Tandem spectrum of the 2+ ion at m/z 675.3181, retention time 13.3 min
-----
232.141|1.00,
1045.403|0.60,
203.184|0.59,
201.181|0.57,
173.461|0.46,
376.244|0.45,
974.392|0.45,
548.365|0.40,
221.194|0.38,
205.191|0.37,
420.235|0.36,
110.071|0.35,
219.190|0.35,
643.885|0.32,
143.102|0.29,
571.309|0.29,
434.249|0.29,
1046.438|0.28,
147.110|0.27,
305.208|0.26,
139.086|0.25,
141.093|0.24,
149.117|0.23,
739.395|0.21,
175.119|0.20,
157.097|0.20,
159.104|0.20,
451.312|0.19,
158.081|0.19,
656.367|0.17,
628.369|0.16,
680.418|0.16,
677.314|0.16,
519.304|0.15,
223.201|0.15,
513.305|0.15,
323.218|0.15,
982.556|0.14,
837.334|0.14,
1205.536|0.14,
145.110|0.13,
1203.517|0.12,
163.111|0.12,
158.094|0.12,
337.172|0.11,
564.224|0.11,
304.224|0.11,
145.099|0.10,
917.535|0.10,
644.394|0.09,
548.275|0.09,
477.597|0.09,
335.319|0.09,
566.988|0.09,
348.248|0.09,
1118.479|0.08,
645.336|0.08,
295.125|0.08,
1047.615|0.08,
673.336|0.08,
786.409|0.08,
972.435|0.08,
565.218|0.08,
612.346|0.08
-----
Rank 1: [iTRAQ8plex]-AHC[Carbamidomethyl]IC[Carbamidomethyl]GN[Deamidated]GR - strong
Chemical formula: C46[13C]7H88N19[15N]O17S2
Error: -4.9 ppm
Matched intensity: 24%
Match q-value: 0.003
Precursor neutral mass: 1348.622 Da
Residues whose order the peaks leave open: C5-N7
Matched peaks: [(232.141, "y2"), (376.244, "b1"), (974.392, "y8"), (110.071, "Imm-H"), (175.119, "y1"), (677.314, "y6"), (513.305, "b2"), (837.334, "y7"), (158.094, "y1-NH3"), (564.224, "y5"), (348.248, "a1"), (645.336, "a3"), (673.336, "b3"), (786.409, "b4")]

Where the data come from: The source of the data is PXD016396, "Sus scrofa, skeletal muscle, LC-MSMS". The specimen is from Sus scrofa domesticus. The sample: run type: fraction series; strain: Duroc x Landrace x Large White crossbred; material: longissimus dorsi skeletal muscle; multiplexed diets: control (1.31% lysine), lysine deficiency (0.83% lysine), lysine rescue, pooled reference; fraction: 10. Proteolytic enzyme: trypsin. MS instrument: Orbitrap Fusion | fragmentation: HCD.